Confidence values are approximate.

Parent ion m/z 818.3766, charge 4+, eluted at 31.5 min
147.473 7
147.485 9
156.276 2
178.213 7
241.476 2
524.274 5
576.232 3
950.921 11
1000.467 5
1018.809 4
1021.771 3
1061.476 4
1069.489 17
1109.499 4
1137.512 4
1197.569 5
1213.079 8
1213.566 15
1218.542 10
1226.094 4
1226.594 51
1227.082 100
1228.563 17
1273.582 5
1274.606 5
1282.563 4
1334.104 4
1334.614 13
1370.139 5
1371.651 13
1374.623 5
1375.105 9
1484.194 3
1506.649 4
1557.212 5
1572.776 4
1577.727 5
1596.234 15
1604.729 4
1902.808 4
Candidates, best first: {"SEHYAAPQLHGYGPM[Oxidation]NVNM[Oxidation]AAHHGAGAFFR": "uncertain, 60%", "other": "uncertain, 40%"}
Annotation: 524.274 z4 | 950.921 z18(2+) | 1334.104 z25(2+) | 1371.651 c12 | 1000.467 c18(2+) | 1109.499 c20(2+) | 1374.623 c26(2+) | 1557.212 c29(2+)

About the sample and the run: Sample details: run type: standard; material: synthetic tryptic peptide pool. Instrument and fragmentation method: Orbitrap Fusion ETD, ETD. Sample: chemically synthesised peptides.